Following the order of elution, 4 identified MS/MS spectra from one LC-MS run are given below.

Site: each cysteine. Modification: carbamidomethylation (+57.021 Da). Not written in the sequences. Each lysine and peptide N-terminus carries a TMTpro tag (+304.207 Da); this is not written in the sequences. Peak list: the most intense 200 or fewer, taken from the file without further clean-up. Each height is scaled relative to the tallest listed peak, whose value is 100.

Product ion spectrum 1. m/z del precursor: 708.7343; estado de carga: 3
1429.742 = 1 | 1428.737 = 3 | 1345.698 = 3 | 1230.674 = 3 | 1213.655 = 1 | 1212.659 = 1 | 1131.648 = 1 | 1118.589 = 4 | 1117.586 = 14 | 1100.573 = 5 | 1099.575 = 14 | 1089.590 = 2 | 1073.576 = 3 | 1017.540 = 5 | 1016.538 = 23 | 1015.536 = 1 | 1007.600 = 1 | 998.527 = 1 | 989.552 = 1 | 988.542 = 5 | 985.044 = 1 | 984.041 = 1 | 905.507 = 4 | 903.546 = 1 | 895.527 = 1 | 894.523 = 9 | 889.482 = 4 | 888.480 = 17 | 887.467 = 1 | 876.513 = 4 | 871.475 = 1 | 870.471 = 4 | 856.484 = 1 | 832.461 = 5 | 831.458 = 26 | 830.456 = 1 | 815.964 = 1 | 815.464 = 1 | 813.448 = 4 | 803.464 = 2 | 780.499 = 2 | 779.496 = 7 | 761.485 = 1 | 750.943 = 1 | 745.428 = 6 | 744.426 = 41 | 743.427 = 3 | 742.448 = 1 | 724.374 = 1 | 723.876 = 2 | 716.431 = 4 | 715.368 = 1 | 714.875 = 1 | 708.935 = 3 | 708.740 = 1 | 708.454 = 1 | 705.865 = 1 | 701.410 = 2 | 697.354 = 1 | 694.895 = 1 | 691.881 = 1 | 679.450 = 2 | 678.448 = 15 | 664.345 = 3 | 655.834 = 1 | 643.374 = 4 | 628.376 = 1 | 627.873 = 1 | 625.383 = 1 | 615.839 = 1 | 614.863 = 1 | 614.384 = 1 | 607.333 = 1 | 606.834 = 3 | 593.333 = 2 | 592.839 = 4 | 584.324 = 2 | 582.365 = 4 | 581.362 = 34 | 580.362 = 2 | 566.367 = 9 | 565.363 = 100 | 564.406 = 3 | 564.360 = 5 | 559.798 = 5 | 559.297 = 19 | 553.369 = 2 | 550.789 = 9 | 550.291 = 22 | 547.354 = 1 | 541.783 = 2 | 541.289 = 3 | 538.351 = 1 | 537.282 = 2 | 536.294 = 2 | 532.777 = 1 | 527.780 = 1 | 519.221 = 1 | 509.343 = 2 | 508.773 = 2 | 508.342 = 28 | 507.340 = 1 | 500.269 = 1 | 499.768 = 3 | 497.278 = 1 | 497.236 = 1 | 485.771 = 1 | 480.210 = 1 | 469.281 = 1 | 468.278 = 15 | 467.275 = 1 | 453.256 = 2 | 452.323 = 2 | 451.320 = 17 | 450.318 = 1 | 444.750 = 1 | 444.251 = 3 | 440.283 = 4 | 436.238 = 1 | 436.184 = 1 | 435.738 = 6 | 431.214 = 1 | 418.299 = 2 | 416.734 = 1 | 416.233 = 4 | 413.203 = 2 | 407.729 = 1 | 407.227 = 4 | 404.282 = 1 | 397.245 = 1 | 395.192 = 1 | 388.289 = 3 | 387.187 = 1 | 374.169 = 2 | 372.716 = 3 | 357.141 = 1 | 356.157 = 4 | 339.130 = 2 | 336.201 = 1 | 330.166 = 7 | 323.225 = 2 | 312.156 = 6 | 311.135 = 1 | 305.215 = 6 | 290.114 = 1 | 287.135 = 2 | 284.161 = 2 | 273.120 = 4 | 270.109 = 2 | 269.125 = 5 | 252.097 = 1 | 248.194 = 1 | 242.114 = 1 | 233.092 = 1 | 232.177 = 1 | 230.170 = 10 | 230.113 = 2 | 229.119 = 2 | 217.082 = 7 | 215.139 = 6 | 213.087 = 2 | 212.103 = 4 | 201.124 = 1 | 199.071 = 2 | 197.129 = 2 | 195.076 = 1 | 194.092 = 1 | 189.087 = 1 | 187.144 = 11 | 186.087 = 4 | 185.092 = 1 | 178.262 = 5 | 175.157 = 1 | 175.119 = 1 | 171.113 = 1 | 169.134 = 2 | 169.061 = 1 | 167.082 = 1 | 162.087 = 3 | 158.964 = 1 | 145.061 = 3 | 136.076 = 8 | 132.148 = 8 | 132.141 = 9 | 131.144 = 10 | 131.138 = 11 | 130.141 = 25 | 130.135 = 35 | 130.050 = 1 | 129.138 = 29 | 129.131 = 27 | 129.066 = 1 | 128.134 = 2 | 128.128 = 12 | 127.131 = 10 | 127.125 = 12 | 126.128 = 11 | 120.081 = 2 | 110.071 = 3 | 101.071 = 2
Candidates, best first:
  YLYSGQTLDTLGGK | 99%
Elemental formula: C84[13C]14H156N18[15N]4O29; Calculated monoisotopic mass: 2123.1760 Da; Share of listed intensity explained: 76%; Bonds covered: 13 of 13
Explained peaks: imm(Q) 101.071, tag reporter 126.128, tag reporter 127.125, tag reporter 127.131, tag reporter 128.128, tag reporter 128.134, tag reporter 129.131, tag reporter 129.138, tag reporter 130.135, tag reporter 130.141, tag reporter 131.138, tag reporter 131.144, tag reporter 132.141, tag reporter 132.148, imm(Y) 136.076, int(SG) 145.061, int(LG) 171.113, int(GQ) 186.087, int(TL-CO) 187.144, int(DT-CO) 189.087, int(TL-H2O) 197.129, int(DT-H2O) 199.071, int(LD-CO) 201.124, int(QT-H2O) 212.103, int(TL) 215.139, int(DT) 217.082, int(LD) 229.119, int(QT) 230.113, int(GQT-H2O) 269.125, int(SGQ) 273.120, int(GQT) 287.135, tag ion 305.215, int(TLD-H2O) 312.156, int(TLD) 330.166, int(SGQT) 374.169, int(DTLG) 387.187, int(TLDT) 431.214, int(YSGQ) 436.184, a1 440.283, y1 451.320, y1+i 452.323, b1 468.278, b1+i 469.281, y2 508.342, y2+i 509.343, y3-H2O 547.354, a2 553.369, y3 565.363, y3+i 566.367, b2 581.362, b2+i 582.365, y4 678.448, y4+i 679.450, a3 716.431, b3 744.426, b3+i 745.428, y5-H2O 761.485, y5 779.496, y5+i 780.499, a4 803.464, b4-H2O 813.448, b4 831.458, b4+i 832.461, b5-H2O 870.471, b5-H2O+i 871.475, y6-H2O 876.513, b5 888.480, b5+i 889.482, y6 894.523, y6+i 895.527, a6 988.542, a6+i 989.552, b6-H2O 998.527, y7 1007.600, b6 1016.538, b6+i 1017.540, a7 1089.590, b7-H2O 1099.575, b7-H2O+i 1100.573, b7 1117.586, b7+i 1118.589, b8-H2O 1212.659, b8-H2O+i 1213.655, b8 1230.674, b9 1345.698, b10-H2O 1428.737, b10-H2O+i 1429.742

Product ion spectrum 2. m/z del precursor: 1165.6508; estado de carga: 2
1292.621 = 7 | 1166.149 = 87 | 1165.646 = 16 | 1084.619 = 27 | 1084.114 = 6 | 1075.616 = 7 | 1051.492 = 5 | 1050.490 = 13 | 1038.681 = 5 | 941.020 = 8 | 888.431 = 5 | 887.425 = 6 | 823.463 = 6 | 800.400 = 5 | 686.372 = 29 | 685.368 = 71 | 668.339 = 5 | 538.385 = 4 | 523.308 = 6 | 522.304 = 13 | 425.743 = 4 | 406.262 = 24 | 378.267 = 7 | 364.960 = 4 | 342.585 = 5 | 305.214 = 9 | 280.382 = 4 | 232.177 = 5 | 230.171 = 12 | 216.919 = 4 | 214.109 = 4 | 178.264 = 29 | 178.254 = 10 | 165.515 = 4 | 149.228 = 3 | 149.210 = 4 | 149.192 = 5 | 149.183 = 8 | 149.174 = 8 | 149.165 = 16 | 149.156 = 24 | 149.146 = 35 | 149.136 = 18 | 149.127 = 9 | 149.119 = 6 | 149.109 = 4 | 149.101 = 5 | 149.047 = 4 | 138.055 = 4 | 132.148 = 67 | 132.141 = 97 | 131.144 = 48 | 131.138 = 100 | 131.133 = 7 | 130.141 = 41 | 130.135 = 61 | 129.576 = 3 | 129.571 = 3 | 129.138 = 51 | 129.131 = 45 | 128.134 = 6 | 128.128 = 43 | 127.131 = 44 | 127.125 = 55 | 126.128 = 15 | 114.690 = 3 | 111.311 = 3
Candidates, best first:
  TISKLEYSDFSIRY | 90%
Elemental formula: C95[13C]14H170N20[15N]4O31; Calculated monoisotopic mass: 2329.2815 Da; Share of listed intensity explained: 69%; Bonds covered: 6 of 13
Explained peaks: tag reporter 126.128, tag reporter 127.125, tag reporter 127.131, tag reporter 128.128, tag reporter 128.134, tag reporter 129.131, tag reporter 129.138, tag reporter 130.135, tag reporter 130.141, tag reporter 131.133, tag reporter 131.138, tag reporter 131.144, tag reporter 132.141, tag reporter 132.148, tag ion 305.214, a1 378.267, b1 406.262, y5-NH3 668.339, y5 685.368, y5+i 686.372, y6 800.400, b9(2+) 823.463, y7 887.425, y7+i 888.431, b4 1038.681, y8 1050.490, y8+i 1051.492, precursor(2+) 1165.646, y10 1292.621

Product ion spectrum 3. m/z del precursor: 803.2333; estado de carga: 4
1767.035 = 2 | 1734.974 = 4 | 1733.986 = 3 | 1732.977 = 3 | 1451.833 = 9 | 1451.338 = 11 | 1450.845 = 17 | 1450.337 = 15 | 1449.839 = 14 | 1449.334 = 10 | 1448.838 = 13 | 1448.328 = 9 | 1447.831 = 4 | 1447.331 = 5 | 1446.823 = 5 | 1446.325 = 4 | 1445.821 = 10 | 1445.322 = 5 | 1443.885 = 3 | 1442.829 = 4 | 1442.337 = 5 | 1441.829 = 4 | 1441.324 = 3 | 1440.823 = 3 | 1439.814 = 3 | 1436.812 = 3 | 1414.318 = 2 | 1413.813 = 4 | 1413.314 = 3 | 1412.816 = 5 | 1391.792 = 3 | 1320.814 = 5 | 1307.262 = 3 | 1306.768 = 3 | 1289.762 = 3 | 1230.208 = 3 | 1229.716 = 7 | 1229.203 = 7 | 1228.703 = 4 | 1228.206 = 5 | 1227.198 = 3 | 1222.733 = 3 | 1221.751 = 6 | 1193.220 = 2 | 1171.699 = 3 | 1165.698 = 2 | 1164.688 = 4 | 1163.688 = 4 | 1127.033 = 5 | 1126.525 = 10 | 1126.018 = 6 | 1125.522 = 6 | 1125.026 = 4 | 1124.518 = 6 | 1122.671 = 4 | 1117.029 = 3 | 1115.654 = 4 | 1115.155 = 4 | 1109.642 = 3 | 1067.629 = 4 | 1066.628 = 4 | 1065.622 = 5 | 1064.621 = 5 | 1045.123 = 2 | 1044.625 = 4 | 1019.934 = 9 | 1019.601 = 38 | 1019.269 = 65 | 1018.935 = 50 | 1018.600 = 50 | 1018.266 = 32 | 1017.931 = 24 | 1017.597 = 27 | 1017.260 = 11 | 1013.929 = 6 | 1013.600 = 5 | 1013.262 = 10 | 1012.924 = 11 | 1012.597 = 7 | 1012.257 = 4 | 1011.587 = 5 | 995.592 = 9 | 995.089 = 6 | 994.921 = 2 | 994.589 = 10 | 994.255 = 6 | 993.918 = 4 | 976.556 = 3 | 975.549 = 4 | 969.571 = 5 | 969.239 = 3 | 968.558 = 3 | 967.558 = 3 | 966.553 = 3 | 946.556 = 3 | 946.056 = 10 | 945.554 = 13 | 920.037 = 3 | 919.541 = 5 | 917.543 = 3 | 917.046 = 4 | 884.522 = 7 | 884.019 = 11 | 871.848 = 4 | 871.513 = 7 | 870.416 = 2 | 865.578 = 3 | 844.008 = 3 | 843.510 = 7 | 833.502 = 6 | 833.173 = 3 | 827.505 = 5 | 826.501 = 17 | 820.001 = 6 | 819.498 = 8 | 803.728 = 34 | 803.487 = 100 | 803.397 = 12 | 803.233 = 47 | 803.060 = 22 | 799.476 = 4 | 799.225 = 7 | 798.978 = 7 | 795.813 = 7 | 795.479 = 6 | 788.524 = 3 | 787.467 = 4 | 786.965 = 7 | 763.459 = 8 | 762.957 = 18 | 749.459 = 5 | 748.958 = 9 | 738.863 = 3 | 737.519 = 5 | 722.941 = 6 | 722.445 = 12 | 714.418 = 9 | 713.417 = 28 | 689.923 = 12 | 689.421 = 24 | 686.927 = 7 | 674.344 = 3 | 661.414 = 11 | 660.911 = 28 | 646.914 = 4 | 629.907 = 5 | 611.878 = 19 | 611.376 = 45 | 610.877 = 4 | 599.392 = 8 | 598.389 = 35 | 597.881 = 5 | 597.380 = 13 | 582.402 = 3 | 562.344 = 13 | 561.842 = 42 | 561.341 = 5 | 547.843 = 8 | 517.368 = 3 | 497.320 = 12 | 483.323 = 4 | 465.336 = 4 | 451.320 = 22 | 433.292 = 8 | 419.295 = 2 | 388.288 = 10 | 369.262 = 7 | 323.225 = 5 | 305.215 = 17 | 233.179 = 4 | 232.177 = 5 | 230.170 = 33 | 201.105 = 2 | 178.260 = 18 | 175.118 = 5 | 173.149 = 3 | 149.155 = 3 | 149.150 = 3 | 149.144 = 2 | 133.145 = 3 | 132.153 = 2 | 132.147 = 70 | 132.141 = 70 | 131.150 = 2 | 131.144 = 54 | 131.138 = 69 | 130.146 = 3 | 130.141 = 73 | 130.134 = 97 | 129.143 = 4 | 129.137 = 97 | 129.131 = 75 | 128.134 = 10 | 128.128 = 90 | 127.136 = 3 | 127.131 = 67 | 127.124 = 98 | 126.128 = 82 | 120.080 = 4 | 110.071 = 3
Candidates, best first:
  KQQEVVGFLEANKIDFK | 99%
Elemental formula: C123[13C]28H245N27[15N]8O39; Calculated monoisotopic mass: 3208.8966 Da; Share of listed intensity explained: 65%; Bonds covered: 16 of 16
Explained peaks: imm(F) 120.080, tag reporter 126.128, tag reporter 127.124, tag reporter 127.131, tag reporter 127.136, tag reporter 128.128, tag reporter 128.134, tag reporter 129.131, tag reporter 129.137, tag reporter 129.143, tag reporter 130.134, tag reporter 130.141, tag reporter 130.146, tag reporter 131.138, tag reporter 131.144, tag reporter 131.150, tag reporter 132.141, tag reporter 132.147, tag reporter 132.153, tag reporter 133.145, tag ion 305.215, b1(2+) 369.262, b2(2+) 433.292, y1 451.320, b3(2+) 497.320, b4(2+) 561.842, b4(2+)+i 562.344, y2 598.389, y2+i 599.392, b5(2+) 611.376, b5(2+)+i 611.878, y5(2+) 629.907, b6(2+) 660.911, b6(2+)+i 661.414, y6(2+) 686.927, b7(2+) 689.421, b7(2+)+i 689.923, y3 713.417, y3+i 714.418, y7(2+) 722.445, y7(2+)+i 722.941, b1 737.519, b8(2+) 762.957, b8(2+)+i 763.459, y8(2+) 786.965, y8(2+)+i 787.467, b13(3+) 795.479, b13(3+)+i 795.813, precursor-NH3(4+) 798.978, precursor-NH3(4+)+i 799.225, precursor-NH3(4+)+2i 799.476, precursor(4+) 803.233, precursor(4+)+i 803.487, b9(2+) 819.498, b9(2+)+i 820.001, y4 826.501, y4+i 827.505, b14(3+) 833.173, b14(3+)+i 833.502, y9(2+) 843.510, y9(2+)+i 844.008, b2 865.578, b15(3+) 871.513, b15(3+)+i 871.848, b10(2+) 884.019, b10(2+)+i 884.522, y10(2+) 917.046, y10(2+)+i 917.543, b11(2+) 919.541, b11(2+)+i 920.037, y11(2+) 945.554, y11(2+)+i 946.056, y11(2+)+2i 946.556, b12-H2O(2+) 967.558, y13(2+) 1044.625, y13(2+)+i 1045.123, b4 1122.671, b5 1221.751, y16-H2O(2+) 1228.206, y16-H2O(2+)+i 1228.703, y16-H2O(2+)+2i 1229.203, b15(2+) 1306.768, b15(2+)+i 1307.262, b6 1320.814, y7 1443.885, b10 1767.035

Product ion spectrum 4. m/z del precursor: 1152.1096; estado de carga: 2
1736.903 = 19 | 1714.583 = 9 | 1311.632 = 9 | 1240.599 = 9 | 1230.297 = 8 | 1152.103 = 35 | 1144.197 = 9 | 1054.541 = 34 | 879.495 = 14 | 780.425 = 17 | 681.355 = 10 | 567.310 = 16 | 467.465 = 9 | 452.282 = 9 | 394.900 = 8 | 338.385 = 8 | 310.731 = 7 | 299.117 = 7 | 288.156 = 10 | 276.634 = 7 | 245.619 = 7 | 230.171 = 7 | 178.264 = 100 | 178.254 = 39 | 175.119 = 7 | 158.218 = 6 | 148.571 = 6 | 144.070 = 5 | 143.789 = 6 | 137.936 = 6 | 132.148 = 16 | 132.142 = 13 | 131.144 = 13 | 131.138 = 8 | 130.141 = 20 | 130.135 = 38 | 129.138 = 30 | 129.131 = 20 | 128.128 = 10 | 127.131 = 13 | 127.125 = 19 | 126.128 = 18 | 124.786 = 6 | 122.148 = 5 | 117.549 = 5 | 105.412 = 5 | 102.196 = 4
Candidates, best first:
  FDGGVVIAADMLGSYGSLAR | 90%
Elemental formula: C96[13C]7H164N24[15N]2O31S; Calculated monoisotopic mass: 2302.1952 Da; Share of listed intensity explained: 58%; Bonds covered: 9 of 19
Explained peaks: tag reporter 126.128, tag reporter 127.125, tag reporter 127.131, tag reporter 128.128, tag reporter 129.131, tag reporter 129.138, tag reporter 130.135, tag reporter 130.141, tag reporter 131.138, tag reporter 131.144, tag reporter 132.142, tag reporter 132.148, y1 175.119, b1 452.282, b2 567.310, b4 681.355, b5 780.425, b6 879.495, y10 1054.541, precursor(2+) 1152.103, y12 1240.599, y13 1311.632, y18 1736.903

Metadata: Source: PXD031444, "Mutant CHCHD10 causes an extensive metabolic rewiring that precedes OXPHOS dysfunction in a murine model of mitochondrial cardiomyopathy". The material is from Mus musculus. The sample: material: heart. Protease for the digest: trypsin. Which instrument and fragmentation? Orbitrap Fusion Lumos and HCD.